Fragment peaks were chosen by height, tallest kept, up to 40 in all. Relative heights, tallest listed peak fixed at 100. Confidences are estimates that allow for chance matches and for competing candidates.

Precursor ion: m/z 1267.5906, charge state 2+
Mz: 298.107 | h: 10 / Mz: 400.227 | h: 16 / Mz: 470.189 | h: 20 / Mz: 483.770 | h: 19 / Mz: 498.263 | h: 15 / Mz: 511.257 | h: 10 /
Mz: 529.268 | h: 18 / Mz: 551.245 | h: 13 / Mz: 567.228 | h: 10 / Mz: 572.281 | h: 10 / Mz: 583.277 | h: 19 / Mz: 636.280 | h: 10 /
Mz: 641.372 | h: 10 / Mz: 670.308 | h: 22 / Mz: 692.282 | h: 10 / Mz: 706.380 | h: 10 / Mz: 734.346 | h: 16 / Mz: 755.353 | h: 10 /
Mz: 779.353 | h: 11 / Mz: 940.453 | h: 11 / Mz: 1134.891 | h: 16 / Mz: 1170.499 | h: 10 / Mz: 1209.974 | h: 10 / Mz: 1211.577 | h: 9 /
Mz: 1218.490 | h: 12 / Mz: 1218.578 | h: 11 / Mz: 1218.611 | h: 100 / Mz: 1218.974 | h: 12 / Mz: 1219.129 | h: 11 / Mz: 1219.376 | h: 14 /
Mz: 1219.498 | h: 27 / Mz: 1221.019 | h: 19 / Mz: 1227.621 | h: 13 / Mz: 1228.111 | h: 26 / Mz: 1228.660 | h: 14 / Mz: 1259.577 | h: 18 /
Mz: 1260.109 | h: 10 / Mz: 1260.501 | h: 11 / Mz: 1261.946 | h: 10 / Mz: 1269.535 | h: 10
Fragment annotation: y3 +PQR 400.227, y4 +E 529.268, b5 641.372, y4-H2O 511.257, prec-H3PO4(2+) 1218.611, int(NEEP) 470.189
Candidate: RQVEKEET[+79.9663]NEIQVVNEEPQR (0.60)
Neutral mass: 2533.167 Da

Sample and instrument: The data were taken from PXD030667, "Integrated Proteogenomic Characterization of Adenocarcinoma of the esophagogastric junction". The sample derives from Homo sapiens. Proteins were digested with trypsin. Note that the instrument was autoflex.